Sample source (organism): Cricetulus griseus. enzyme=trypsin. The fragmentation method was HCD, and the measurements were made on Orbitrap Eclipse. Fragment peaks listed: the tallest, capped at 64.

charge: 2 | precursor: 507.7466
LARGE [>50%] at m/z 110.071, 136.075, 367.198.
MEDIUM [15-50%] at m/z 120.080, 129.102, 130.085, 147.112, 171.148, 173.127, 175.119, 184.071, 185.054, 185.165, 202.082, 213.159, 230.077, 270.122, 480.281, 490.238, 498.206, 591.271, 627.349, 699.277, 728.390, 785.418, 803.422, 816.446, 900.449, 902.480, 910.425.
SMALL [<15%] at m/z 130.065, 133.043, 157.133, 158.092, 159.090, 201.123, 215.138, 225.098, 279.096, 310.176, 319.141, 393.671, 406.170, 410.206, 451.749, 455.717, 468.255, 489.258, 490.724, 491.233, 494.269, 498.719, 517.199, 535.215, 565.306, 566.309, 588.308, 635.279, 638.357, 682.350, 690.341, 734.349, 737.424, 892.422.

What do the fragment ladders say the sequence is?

The 2+ precursor at m/z 507.7466 corresponds to a neutral mass of 1013.479 Da.

y series, C-terminal residue first, counted from water plus a proton (19.018):
y1 147.112: +128.094 = K
y2 310.176: +163.064 = Y
y3 367.198: +57.022 = G
y4 480.281: +113.083 = L/I
y5 627.349: +147.068 = F
y6 728.390: +101.041 = T
y7 785.418: +57.028 = G
y8 900.449: +115.031 = D
Going from the last y ion to the whole peptide (MH+): 114.04 = N

The b ladder begins at 1.007 (a proton) and is read from the N-terminus:
b2 230.077: +229.070 = a gap that could be D + N
b 535.215: +305.138 = an unresolved gap

The matched peptide is NDGTFIGYK, calculated mass 1013.482 Da. These steps cannot tell L from I.

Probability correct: 99%
Labelled peaks:
y1: 147.11
y2: 310.18
y3: 367.20
y4: 480.28
y5: 627.35
y6: 728.39
y7: 785.42
y8: 900.45
b2: 230.08
b5: 535.22
y1-H2O: 129.10
y1-NH3: 130.09
b5-H2O: 517.20
a2: 202.08
immonium F: 120.08
immonium Y: 136.08